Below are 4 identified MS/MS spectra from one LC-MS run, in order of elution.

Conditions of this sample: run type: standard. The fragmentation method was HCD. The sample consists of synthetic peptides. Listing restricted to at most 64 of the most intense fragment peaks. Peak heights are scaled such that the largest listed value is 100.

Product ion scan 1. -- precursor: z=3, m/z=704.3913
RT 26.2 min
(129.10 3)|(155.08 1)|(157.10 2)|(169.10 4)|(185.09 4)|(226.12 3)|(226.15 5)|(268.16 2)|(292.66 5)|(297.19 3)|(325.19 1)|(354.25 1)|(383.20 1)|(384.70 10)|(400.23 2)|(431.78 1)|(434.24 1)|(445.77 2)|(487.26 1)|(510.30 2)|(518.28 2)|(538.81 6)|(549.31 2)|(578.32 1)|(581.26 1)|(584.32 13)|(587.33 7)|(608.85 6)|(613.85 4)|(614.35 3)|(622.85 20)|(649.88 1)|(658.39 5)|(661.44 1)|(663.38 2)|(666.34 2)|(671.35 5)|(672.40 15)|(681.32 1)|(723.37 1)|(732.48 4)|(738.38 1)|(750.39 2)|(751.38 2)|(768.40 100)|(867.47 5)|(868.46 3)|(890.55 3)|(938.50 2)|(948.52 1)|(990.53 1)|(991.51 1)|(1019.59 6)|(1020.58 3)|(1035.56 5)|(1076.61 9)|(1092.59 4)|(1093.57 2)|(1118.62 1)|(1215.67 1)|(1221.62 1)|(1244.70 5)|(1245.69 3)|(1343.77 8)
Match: KPKPPLASAEGPAVPSPSPQR, near certain, 99%
Peaks accounted for: 400.23: y3, 487.26: y4, 584.32: y5, 292.66: y5²⁺, 671.35: y6, 768.40: y7, 384.70: y7²⁺, 867.47: y8, 434.24: y8²⁺, 938.50: y9, 1035.56: y10, 518.28: y10²⁺, 1092.59: y11, 1221.62: y12, 226.15: b2, 354.25: b3, 661.44: b6, 732.48: b7, 890.55: b9, 445.77: b9²⁺, 1019.59: b10, 510.30: b10²⁺, 1076.61: b11, 538.81: b11²⁺, 587.33: b12²⁺, 1244.70: b13, 622.85: b13²⁺, 1343.77: b14, 383.20: y3-NH3, 750.39: y7-H2O, 751.38: y7-NH3, 578.32: b12-H2O²⁺, 613.85: b13-H2O²⁺, 663.38: b14-H2O²⁺, 155.08: internal GP, 157.10: internal PS-CO, 169.10: internal PA, 185.09: internal PS, 226.12: internal PQ, 268.16: internal PAV, 325.19: internal GPAV

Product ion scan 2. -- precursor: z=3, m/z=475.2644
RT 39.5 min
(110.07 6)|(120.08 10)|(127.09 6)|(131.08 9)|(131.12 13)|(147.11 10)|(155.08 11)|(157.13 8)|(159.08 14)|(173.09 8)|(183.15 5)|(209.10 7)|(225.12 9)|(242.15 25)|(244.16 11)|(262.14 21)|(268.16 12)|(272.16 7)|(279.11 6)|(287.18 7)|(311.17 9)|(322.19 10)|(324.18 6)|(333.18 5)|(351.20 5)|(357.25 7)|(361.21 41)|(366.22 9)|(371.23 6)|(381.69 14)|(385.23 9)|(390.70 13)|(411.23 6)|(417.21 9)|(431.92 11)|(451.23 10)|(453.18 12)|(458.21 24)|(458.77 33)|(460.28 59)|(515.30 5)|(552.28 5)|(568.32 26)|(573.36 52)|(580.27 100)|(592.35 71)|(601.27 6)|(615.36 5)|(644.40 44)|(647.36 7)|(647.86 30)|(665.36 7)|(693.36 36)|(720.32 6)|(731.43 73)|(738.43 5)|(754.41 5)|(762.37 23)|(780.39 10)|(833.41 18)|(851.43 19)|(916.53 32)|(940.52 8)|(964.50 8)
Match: AHLEEISALVVDK, near certain, 99%
Peaks accounted for: 147.11: y1, 262.14: y2, 361.21: y3, 460.28: y4, 573.36: y5, 287.18: y5²⁺, 644.40: y6, 731.43: y7, 366.22: y7²⁺, 209.10: b2, 322.19: b3, 451.23: b4, 580.27: b5, 693.36: b6, 780.39: b7, 390.70: b7²⁺, 851.43: b8, 964.50: b9, 762.37: b7-H2O, 381.69: b7-H2O²⁺, 833.41: b8-H2O, 417.21: b8-H2O²⁺, 552.28: a5, 665.36: a6, 131.08: internal SA-CO, 159.08: internal SA, 272.16: internal ISA, 371.23: internal SALV, 110.07: immonium H

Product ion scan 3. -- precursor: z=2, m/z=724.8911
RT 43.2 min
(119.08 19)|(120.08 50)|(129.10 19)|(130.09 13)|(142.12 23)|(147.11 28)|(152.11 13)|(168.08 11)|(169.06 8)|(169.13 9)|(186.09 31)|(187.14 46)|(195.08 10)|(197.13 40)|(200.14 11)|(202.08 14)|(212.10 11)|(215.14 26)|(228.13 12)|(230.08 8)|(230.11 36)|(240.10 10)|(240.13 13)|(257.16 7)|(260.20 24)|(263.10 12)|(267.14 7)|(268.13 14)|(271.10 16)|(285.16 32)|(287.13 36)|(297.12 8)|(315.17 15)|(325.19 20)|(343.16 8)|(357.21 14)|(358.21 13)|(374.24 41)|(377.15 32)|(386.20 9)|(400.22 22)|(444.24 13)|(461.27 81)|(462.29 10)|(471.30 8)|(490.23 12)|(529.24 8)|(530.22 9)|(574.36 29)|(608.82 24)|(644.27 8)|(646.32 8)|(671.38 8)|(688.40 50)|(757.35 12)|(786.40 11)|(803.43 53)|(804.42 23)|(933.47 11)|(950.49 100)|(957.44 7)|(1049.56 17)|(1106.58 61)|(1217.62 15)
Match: LTQGVFDNLSNLK, near certain, 99%
Peaks accounted for: 147.11: y1, 260.20: y2, 374.24: y3, 461.27: y4, 574.36: y5, 688.40: y6, 803.43: y7, 950.49: y8, 1049.56: y9, 1106.58: y10, 215.14: b2, 400.22: b4, 129.10: y1-H2O, 130.09: y1-NH3, 357.21: y3-NH3, 444.24: y4-NH3, 671.38: y6-NH3, 786.40: y7-NH3, 933.47: y8-NH3, 1217.62: y11-NH3, 608.82: y11-H2O²⁺, 197.13: b2-H2O, 325.19: b3-H2O, 187.14: a2, 186.09: internal QG, 200.14: internal NL-CO, 202.08: internal SN, 212.10: internal TQ-H2O, 228.13: internal NL, 230.08: internal DN, 230.11: internal TQ, 263.10: internal FD, 285.16: internal QGV, 287.13: internal TQG, 315.17: internal NLS, 343.16: internal DNL, 377.15: internal FDN, 386.20: internal TQGV, 490.23: internal FDNL, 120.08: immonium F

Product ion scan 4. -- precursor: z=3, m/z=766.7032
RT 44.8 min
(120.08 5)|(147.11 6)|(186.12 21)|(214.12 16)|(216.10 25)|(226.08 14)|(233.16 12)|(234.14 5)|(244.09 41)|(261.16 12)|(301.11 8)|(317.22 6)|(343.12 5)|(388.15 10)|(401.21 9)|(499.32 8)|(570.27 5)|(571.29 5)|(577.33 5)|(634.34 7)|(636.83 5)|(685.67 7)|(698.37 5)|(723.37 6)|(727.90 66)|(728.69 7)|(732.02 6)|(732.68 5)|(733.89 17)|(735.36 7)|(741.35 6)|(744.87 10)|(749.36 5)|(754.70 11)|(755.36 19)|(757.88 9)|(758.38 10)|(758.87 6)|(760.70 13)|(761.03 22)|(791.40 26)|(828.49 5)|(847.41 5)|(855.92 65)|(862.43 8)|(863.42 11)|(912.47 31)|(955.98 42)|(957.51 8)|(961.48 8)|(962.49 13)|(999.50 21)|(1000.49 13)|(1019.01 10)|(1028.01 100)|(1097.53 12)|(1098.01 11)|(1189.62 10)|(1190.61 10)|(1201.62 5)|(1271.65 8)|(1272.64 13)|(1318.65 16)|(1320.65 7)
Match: NEGSSIEDAQTSQHATLKPER, near certain, 99%
Peaks accounted for: 401.21: y3, 634.34: y11²⁺, 698.37: y12²⁺, 733.89: y13²⁺, 791.40: y14²⁺, 855.92: y15²⁺, 912.47: y16²⁺, 955.98: y17²⁺, 999.50: y18²⁺, 1028.01: y19²⁺, 685.67: y19³⁺, 728.69: y20³⁺, 244.09: b2, 301.11: b3, 388.15: b4, 847.41: y15-NH3²⁺, 1019.01: y19-H2O²⁺, 226.08: b2-H2O, 216.10: a2, 760.70: parent-H2O³⁺, 761.03: parent-NH3³⁺